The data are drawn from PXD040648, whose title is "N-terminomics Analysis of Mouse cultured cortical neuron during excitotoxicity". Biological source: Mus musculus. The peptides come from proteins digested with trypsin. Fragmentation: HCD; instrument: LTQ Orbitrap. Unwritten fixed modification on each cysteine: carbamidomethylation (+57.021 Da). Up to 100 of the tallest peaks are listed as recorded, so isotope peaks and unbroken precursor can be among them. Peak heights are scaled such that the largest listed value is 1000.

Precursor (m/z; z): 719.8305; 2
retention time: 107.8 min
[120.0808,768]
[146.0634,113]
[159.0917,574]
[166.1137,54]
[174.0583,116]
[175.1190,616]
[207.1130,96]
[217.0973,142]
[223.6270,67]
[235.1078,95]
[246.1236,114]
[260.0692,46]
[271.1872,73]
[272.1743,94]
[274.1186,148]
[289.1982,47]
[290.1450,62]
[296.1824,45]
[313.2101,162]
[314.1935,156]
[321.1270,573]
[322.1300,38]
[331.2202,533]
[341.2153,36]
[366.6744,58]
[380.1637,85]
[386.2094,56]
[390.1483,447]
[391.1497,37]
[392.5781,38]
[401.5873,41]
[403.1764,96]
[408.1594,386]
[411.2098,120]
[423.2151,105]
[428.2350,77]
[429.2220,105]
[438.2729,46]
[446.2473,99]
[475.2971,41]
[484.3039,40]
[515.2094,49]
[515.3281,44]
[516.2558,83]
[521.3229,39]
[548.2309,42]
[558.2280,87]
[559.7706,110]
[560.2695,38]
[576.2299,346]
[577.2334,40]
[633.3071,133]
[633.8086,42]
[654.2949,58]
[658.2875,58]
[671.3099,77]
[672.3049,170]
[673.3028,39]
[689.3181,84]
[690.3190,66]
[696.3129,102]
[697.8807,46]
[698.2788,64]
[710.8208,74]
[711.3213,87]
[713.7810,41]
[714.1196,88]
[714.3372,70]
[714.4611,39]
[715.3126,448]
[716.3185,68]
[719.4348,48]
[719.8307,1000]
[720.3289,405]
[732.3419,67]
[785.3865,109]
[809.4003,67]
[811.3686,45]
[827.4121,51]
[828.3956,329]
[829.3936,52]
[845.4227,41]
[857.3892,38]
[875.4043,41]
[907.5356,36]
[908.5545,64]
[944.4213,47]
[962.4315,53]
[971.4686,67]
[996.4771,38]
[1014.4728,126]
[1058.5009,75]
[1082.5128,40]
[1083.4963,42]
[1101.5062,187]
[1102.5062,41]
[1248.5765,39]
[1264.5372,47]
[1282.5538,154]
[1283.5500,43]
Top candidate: (ac)-MFSWLGNDDRR
Reliability: high, 99%
Other candidates: none
Calculated mass: 1437.6459 Da
Explained intensity: 76%
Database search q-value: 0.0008
From protein: EH domain-containing protein 3 (Ehd3, Q9QXY6)
Location: 1-11
Taxon: Mus musculus
Order not fixed by the main ion series: G6-D8
Annotated peaks:
| m/z | ion |
|---|---|
| 120.0808 | imm. F |
| 146.0634 | a1 |
| 159.0917 | imm. W |
| 174.0583 | b1 |
| 175.1190 | y1 |
| 207.1130 | int(FS-CO) |
| 217.0973 | int(FS-H2O) |
| 235.1078 | int(FS) |
| 246.1236 | int(SW-CO) |
| 274.1186 | int(SW) |
| 313.2101 | y2-H2O |
| 314.1935 | y2-NH3 |
| 321.1270 | b2 |
| 322.1300 | b2 13C |
| 331.2202 | y2 |
| 366.6744 | y6²⁺ |
| 380.1637 | a3 |
| 390.1483 | b3-H2O |
| 391.1497 | b3-H2O 13C |
| 408.1594 | b3 |
| 423.2151 | y7²⁺ |
| 428.2350 | y3-H2O |
| 429.2220 | y3-NH3 |
| 446.2473 | y3 |
| 516.2558 | y8²⁺ |
| 559.7706 | y9²⁺ |
| 560.2695 | y9²⁺ 13C |
| 576.2299 | b4-H2O |
| 577.2334 | b4-H2O 13C |
| 633.3071 | y10²⁺ |
| 633.8086 | y10²⁺ 13C |
| 658.2875 | y5-NH3 |
| 689.3181 | b5-H2O |
| 690.3190 | b5-H2O 13C |
| 710.8208 | parent-H2O²⁺ |
| 711.3213 | parent-NH3²⁺ |
| 715.3126 | y6-NH3 |
| 716.3185 | y6-NH3 13C |
| 719.8307 | parent²⁺ |
| 720.3289 | parent²⁺ 13C |
| 732.3419 | y6 |
| 827.4121 | y7-H2O |
| 828.3956 | y7-NH3 |
| 829.3936 | y7-NH3 13C |
| 845.4227 | y7 |
| 1014.4728 | y8-NH3 |
| 1101.5062 | y9-NH3 |
| 1102.5062 | y9-NH3 13C |
| 1248.5765 | y10-NH3 |
| 1264.5372 | b10 |